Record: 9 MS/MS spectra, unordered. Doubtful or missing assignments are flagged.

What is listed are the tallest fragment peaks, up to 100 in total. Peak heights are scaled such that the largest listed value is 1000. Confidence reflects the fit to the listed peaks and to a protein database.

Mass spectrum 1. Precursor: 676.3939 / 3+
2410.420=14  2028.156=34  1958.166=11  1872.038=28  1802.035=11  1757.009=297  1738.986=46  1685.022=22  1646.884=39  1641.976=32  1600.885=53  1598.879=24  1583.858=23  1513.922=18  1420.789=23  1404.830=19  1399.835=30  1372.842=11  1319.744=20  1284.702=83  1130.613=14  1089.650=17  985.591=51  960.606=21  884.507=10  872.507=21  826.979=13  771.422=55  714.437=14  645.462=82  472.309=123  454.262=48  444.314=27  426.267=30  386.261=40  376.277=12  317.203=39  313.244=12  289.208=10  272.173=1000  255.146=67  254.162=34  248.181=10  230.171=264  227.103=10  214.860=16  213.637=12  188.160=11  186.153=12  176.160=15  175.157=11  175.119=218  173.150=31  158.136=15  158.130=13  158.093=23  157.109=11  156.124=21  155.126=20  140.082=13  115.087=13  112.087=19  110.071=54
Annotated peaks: 175.12 y1, 272.17 y2, 472.31 b2, 771.42 b5, 884.51 b6, 1399.84 b9, 157.11 y1-H2O, 158.09 y1-NH3, 254.16 y2-H2O, 255.15 y2-NH3, 1738.99 b12-NH3, 444.31 a2, 714.44 int. K(tmt)LQD, 112.09 imm(R-NH3), 230.17 tag ion
Proposed peptide: NK(tmt)PSDLGTK(tmt)LQDPR (almost certain)
Molecular formula: C82[13C]8H153N23[15N]2O27 | Monoisotopic mass: 2026.1577 Da | From protein: Stress-induced-phosphoprotein 1 (STIP1, P31948) | Protein's organism: Homo sapiens | Residues whose order the peaks leave open: N1-K2, P3-D5, G7-K9, L10-D12

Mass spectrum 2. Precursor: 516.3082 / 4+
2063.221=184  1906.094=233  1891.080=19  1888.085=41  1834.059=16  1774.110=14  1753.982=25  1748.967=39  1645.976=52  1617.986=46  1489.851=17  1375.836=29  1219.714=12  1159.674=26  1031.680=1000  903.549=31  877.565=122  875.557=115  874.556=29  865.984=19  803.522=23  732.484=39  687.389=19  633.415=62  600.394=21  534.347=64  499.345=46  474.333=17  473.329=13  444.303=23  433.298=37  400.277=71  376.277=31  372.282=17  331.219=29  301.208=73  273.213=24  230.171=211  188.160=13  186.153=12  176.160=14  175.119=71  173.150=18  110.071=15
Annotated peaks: 175.12 y1, 903.55 y5, 1375.84 y7, 331.22 b1, 444.30 b2, 687.39 b4, 1159.67 b6, 1645.98 b8, 1617.99 a8, 230.17 tag ion
Proposed peptide: (tmt)-TIQDK(tmt)N(deam)K(tmt)EIER (highly likely)
Molecular formula: C81[13C]12H159N20[15N]3O28 | Monoisotopic mass: 2061.2039 Da | From protein: Desmoplakin (DSP, P15924) | Protein's organism: Homo sapiens | Residues whose order the peaks leave open: Q3-D4, K5-N6, K7-E8, I9-E10

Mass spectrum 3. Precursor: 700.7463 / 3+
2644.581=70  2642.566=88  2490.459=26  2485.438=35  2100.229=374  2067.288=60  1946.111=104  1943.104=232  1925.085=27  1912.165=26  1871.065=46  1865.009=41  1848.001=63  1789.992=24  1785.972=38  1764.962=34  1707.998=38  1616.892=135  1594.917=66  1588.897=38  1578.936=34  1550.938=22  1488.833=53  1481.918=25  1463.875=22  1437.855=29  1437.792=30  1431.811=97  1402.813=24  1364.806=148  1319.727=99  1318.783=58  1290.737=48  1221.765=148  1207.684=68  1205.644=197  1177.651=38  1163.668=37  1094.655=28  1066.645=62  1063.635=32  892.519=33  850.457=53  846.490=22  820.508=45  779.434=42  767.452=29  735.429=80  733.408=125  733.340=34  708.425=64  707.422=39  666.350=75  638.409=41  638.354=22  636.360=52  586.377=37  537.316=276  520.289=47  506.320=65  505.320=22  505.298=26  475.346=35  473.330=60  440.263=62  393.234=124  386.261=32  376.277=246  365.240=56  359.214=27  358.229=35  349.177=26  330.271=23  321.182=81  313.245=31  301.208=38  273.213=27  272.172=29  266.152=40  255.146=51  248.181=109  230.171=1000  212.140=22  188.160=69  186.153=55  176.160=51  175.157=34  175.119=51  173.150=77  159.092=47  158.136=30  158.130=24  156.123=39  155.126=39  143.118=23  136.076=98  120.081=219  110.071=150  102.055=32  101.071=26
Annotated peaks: 376.28 y1, 505.32 y2, 636.36 y3, 735.43 y4, 850.46 y5, 393.23 b1, 506.32 b2, 666.35 b3, 779.43 b4, 892.52 b5, 1364.81 b7, 1463.88 b8, 1594.92 b9, 359.21 y4-H2O^2+, 365.24 a1, 638.35 a3, 102.06 imm(E), 136.08 imm(Y), 230.17 tag ion
Proposed peptide: (tmt)-YLC(cam)ILK(tmt)DVMEK(tmt) with an M+1 precursor (almost certain)
Molecular formula: C87[13C]12H166N17[15N]3O24S2 | Monoisotopic mass: 2098.2139 Da | From protein: Quinone oxidoreductase-like protein 1 (CRYZL1, O95825) | Protein's organism: Homo sapiens | Residues whose order the peaks leave open: none

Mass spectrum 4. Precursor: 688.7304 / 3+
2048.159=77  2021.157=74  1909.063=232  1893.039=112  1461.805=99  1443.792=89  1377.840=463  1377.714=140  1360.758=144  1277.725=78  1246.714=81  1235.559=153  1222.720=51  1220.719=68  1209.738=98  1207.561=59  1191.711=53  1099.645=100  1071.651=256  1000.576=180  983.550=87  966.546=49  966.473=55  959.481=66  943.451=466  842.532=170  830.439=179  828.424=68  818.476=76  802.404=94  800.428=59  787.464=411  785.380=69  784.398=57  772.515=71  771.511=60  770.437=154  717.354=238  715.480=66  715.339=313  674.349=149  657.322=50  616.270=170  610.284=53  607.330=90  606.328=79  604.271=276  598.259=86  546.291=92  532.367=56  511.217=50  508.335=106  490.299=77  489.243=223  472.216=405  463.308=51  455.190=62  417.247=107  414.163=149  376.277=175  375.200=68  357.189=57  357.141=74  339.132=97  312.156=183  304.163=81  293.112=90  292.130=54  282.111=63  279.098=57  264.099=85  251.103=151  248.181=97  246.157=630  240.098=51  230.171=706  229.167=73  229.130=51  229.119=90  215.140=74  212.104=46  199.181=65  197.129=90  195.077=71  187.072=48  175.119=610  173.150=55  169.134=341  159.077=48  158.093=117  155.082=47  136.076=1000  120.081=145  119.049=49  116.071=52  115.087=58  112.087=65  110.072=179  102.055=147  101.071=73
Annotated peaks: 175.12 y1, 490.30 y4, 818.48 y7, 1277.73 y11, 787.46 b5, 1000.58 b7, 1099.65 b8, 1246.71 b9, 1360.76 b10, 1461.81 b11, 158.09 y1-NH3, 770.44 b5-NH3, 983.55 b7-NH3, 1443.79 b11-H2O, 1071.65 a8, 112.09 imm(R-NH3), 120.08 imm(F), 230.17 tag ion
Proposed peptide: RK(tmt)GTDVNVFNTILTTR (almost certain)
Molecular formula: C87[13C]4H155N26[15N]O27 | Monoisotopic mass: 2063.1690 Da | From protein: Annexin A1 (ANXA1, P04083) | Protein's organism: Homo sapiens | Residues whose order the peaks leave open: R1-D5, V6-N7, L13-T15

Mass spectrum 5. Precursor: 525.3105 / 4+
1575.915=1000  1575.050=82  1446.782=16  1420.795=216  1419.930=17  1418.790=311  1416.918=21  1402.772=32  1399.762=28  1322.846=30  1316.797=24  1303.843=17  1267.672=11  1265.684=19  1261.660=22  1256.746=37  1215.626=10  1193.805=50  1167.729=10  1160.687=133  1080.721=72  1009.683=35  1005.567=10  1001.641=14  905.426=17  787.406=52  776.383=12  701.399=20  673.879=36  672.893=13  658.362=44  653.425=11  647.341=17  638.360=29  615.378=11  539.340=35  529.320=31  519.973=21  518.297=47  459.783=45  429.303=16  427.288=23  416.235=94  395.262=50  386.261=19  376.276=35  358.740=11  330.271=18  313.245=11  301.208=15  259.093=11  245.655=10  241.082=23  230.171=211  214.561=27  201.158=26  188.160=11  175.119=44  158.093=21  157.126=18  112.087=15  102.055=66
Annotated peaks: 376.28 y1, 539.34 y2, 1009.68 y4, 1080.72 y5, 1193.81 y6, 1322.85 y7, 518.30 b2, 647.34 b3, 776.38 b4, 905.43 b5, 330.27 a1, 102.06 imm(E), 230.17 tag ion
Proposed peptide: K(tmt)C(cam)EEEIAK(tmt)LYK(tmt) (about even); alternatively (tmt)-KC(cam)EEEIAK(tmt)LYK(tmt) (less likely)
From protein: Kinesin-1 heavy chain (KIF5B, P33176) | Protein's organism: Homo sapiens

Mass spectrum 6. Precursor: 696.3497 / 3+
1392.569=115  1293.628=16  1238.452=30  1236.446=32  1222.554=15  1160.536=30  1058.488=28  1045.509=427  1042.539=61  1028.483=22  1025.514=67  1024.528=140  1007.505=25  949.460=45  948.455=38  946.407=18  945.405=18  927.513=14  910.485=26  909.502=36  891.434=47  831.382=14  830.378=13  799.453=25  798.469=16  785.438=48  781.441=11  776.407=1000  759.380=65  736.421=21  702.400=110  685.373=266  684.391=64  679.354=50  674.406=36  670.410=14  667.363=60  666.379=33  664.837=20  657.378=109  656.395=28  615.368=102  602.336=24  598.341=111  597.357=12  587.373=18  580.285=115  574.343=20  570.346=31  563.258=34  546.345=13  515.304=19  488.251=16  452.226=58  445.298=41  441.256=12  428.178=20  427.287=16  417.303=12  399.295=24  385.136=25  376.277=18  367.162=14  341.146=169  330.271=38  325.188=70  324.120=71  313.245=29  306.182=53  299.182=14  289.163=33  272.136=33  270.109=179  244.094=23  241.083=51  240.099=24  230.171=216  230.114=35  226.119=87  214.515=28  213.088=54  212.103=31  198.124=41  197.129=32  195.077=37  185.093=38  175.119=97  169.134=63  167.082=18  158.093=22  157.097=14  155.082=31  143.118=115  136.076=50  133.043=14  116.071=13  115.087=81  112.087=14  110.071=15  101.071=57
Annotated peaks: 175.12 y1, 289.16 y2, 452.23 y3, 580.29 y4, 679.35 y5, 776.41 y6, 891.43 y7, 948.46 y8, 1045.51 y9, 1160.54 y10, 615.37 b3, 702.40 b4, 799.45 b5, 927.51 b6, 1042.54 b7, 158.09 y1-NH3, 272.14 y2-NH3, 563.26 y4-NH3, 759.38 y6-NH3, 1028.48 y9-NH3, 240.10 b2-H2O, 241.08 b2-NH3, 597.36 b3-H2O, 598.34 b3-NH3, 299.18 b3-H2O^2+, 684.39 b4-H2O, 685.37 b4-NH3, 781.44 b5-H2O, 909.50 b6-H2O, 910.49 b6-NH3, 1024.53 b7-H2O, 1025.51 b7-NH3, 1293.63 b10-H2O, 101.07 a1, 230.11 a2, 587.37 a3, 674.41 a4, 155.08 int. PG, 157.10 int. SP-CO, 167.08 int. SP-H2O, 169.13 int. PV-CO, 185.09 int. SP, 197.13 int. PV, 198.12 int. PQ-CO, 213.09 int. DP, 226.12 int. PQ, 244.09 int. QD, 270.11 int. DPG, 325.19 int. PVQ, 341.15 int. PQD, 367.16 int. PGDP, 385.14 int. DPGD, 417.30 int. K(tmt)S-CO, 427.29 int. K(tmt)S-H2O, 428.18 int. SPQD, 445.30 int. K(tmt)S, 488.25 int. PVQY, 574.34 int. EK(tmt)S, 670.41 int. K(tmt)SPQ, 112.09 imm(R-NH3), 136.08 imm(Y), 230.17 tag ion, 949.46 y8 isotope
Proposed peptide: QEK(tmt)SPQDPGDPVQYNR (almost certain)
Molecular formula: C86[13C]4H140N25[15N]O31 | Monoisotopic mass: 2086.0282 Da | From protein: Melanophilin (MLPH, Q9BV36) | Protein's organism: Homo sapiens | Residues whose order the peaks leave open: Q1-K3

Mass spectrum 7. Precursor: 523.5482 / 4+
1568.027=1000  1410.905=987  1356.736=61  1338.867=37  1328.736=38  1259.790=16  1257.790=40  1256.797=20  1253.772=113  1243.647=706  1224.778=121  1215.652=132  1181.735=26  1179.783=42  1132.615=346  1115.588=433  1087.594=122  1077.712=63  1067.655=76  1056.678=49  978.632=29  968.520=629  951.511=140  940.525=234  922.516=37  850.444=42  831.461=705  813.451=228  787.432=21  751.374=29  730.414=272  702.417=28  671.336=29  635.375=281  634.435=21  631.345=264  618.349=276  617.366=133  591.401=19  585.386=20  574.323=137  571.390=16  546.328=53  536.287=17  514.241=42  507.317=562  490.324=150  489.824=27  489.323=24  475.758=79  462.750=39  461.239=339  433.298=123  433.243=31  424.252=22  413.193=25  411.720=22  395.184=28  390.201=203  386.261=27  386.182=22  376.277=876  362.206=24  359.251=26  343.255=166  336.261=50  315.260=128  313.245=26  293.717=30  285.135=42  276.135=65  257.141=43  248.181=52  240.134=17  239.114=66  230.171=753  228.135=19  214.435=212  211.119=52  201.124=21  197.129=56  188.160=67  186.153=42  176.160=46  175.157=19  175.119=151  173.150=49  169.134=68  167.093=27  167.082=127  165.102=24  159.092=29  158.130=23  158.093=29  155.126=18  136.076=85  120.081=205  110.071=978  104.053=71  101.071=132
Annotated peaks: 376.28 y1, 507.32 y2, 635.38 y3, 390.20 b1, 461.24 b2, 574.32 b3, 631.35 b4, 730.41 b5, 831.46 b6, 968.52 b7, 1115.59 b8, 1243.65 b9, 1356.74 b10, 359.25 y1-NH3, 617.37 y3-H2O, 618.35 y3-NH3, 813.45 b6-H2O, 475.76 b7-H2O^2+, 362.21 a1, 433.24 a2, 546.33 a3, 702.42 a5, 940.53 a7, 1087.59 a8, 1215.65 a9, 1328.74 a10, 201.12 int. VT, 211.12 int. TH-CO, 228.14 int. VQ, 239.11 int. TH, 257.14 int. HF-CO, 276.14 int. FQ, 285.14 int. HF, 386.18 int. THF, 413.19 int. HFQ, 514.24 int. THFQ, 101.07 imm(Q), 104.05 imm(M), 110.07 imm(H), 120.08 imm(F), 230.17 tag ion
Proposed peptide: (tmt)-C(cam)AIGVTHFQLVQMK(tmt) with an M+1 precursor (almost certain)
Molecular formula: C88[13C]8H158N22[15N]2O23S2 | Monoisotopic mass: 2089.1582 Da | From protein: Golgi apparatus protein 1 (GLG1, Q92896) | Protein's organism: Homo sapiens | Residues whose order the peaks leave open: none

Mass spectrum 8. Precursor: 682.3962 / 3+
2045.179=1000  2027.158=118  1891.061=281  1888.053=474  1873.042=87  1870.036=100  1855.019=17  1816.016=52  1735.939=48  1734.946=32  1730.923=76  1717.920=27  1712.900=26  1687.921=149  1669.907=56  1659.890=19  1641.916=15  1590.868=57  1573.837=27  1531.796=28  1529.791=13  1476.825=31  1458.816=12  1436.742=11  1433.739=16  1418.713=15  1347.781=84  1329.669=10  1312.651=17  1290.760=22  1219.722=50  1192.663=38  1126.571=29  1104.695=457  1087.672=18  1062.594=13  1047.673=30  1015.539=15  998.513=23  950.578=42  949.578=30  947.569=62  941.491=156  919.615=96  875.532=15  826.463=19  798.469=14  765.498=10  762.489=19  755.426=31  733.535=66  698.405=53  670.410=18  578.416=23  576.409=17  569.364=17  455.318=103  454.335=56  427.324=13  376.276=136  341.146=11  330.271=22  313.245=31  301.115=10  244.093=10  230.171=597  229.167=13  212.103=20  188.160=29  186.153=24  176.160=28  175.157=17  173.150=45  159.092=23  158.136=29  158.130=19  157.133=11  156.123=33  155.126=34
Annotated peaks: 376.28 y1, 733.54 y2, 919.62 y3, 1047.67 y4, 1104.70 y5, 1219.72 y6, 1290.76 y7, 1347.78 y8, 1476.83 y9, 1590.87 y10, 1687.92 y11, 455.32 b2, 569.36 b3, 698.41 b4, 755.43 b5, 826.46 b6, 941.49 b7, 998.51 b8, 1126.57 b9, 1312.65 b10, 1669.91 b11, 1087.67 y5-NH3, 1458.82 y9-H2O, 1573.84 y10-NH3, 330.27 a1, 427.32 a2, 670.41 a4, 798.47 a6, 1641.92 a11, 2045.18 prec, 244.09 int. GAD, 301.12 int. NEG, 341.15 int. PNE, 159.09 imm(W), 230.17 tag ion
Proposed peptide: (tmt)-KPNEGADGQWK(tmt)K(tmt) (about even); alternatively K(tmt)PNEGADGQWK(tmt)K(tmt) (about even)
From protein: SERPINE1 mRNA-binding protein 1 (SERBP1, Q8NC51) | Protein's organism: Homo sapiens

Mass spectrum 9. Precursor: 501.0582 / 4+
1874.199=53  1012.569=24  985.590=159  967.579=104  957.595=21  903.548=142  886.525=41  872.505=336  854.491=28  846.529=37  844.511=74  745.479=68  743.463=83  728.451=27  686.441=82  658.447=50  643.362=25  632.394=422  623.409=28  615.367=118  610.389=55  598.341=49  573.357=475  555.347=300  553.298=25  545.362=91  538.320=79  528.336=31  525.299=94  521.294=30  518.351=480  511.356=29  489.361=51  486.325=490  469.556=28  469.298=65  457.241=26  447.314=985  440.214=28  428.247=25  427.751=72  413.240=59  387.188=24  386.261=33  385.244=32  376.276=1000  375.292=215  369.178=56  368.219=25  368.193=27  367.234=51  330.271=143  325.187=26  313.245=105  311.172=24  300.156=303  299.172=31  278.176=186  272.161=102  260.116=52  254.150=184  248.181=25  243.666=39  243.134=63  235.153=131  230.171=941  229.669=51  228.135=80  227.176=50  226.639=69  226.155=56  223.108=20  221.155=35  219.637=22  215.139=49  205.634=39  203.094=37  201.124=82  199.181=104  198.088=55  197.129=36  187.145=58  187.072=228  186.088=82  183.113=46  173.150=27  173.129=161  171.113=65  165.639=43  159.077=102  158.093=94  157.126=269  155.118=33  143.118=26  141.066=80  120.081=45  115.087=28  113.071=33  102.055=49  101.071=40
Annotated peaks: 376.28 y1, 447.31 y2, 518.35 y3, 632.39 y4, 745.48 y5, 846.53 y6, 903.55 y7, 486.33 b2, 243.67 b2^2+, 573.36 b3, 686.44 b4, 743.46 b5, 872.51 b6, 985.59 b7, 615.37 y4-NH3, 728.45 y5-NH3, 886.53 y7-NH3, 469.30 b2-NH3, 235.15 b2-NH3^2+, 555.35 b3-H2O, 278.18 b3-H2O^2+, 854.49 b6-H2O, 427.75 b6-H2O^2+, 428.25 b6-NH3^2+, 967.58 b7-H2O, 330.27 a1, 545.36 a3, 658.45 a4, 844.51 a6, 957.60 a7, 141.07 int. GT-H2O, 143.12 int. LG-CO, 158.09 int. NA-CO, 159.08 int. GT, 171.11 int. LG, 173.13 int. SL-CO, 183.11 int. SL-H2O, 186.09 int. NA, 187.07 int. GE, 187.15 int. TL-CO, 197.13 int. TL-H2O, 199.18 int. LI-CO, 201.12 int. SL, 215.14 int. TL, 227.18 int. LI, 228.14 int. LN, 243.13 int. EL, 254.15 int. IGT-H2O, 272.16 int. IGT, 299.17 int. LNA, 300.16 int. LGE, 385.24 int. LIGT, 387.19 int. SLGE, 413.24 int. LGEL, 101.07 imm(Q), 102.06 imm(E), 230.17 tag ion
Proposed peptide: K(tmt)QSLGELIGTLNAAK(tmt) (almost certain)
Molecular formula: C83[13C]8H159N21[15N]2O26 | Monoisotopic mass: 2000.2036 Da | From protein: Triosephosphate isomerase (TPI1, P60174) | Protein's organism: Homo sapiens | Residues whose order the peaks leave open: K1-Q2

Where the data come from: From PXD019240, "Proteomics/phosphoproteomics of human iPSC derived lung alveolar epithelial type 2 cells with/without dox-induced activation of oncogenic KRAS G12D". The sample under study is from Homo sapiens. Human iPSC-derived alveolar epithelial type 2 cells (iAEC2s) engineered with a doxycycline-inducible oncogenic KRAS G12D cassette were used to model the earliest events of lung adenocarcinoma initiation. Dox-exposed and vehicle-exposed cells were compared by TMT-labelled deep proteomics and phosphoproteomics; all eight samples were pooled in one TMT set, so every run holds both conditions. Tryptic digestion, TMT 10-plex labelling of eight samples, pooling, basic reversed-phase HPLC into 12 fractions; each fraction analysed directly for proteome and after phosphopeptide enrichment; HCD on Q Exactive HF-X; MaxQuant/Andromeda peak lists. Proteins were subjected to digestion with trypsin. Mass spectrometer used: Q Exactive HF-X. The software merged each recognised isotope cluster into one peak at charge 1.